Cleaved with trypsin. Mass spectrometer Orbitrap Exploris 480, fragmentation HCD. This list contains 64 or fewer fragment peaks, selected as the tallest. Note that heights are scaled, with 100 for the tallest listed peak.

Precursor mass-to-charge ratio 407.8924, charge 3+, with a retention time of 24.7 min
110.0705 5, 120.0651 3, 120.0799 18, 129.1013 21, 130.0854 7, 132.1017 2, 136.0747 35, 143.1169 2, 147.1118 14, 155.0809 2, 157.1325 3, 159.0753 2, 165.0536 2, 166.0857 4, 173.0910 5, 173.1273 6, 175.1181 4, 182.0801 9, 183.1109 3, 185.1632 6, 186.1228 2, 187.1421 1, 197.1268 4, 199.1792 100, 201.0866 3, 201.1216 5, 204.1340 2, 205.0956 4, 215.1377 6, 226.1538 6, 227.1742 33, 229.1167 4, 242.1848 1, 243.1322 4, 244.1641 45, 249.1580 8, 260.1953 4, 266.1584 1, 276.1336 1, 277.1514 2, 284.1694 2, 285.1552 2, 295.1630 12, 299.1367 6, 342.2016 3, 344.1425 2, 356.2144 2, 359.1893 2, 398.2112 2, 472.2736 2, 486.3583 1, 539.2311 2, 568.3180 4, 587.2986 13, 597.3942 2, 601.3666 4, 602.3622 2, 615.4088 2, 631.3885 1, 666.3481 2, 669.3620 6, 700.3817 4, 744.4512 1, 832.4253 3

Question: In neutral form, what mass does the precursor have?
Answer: From (m/z − 1.00728) × 3 we get 1220.655 Da.

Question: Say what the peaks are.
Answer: immonium H 110.0705 | y1-H2O 129.1013 | y1-NH3 130.0854 | immonium Y 136.0747 | y1 147.1118 | internal TG 159.0753 | a2 199.1792 | b2 227.1742 | internal LY-CO 249.1580 | y2-H2O 266.1584 | internal LY 277.1514 | y2 284.1694 | internal GIN 285.1552 | y3 398.2112 | y5 568.3180 | y6 669.3620 | y7 832.4253

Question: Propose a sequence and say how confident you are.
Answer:
1. ILYYTGINHK, 99%

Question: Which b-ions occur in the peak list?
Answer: b2.

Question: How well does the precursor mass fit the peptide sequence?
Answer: m/z calculated: 407.8924. Resulting error: 0.0 ppm.

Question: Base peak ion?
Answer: For m/z 199.1792, the assignment is a2: the first 2 residues (IL), charge 1+, minus CO.

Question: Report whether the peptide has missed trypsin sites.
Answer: None were missed.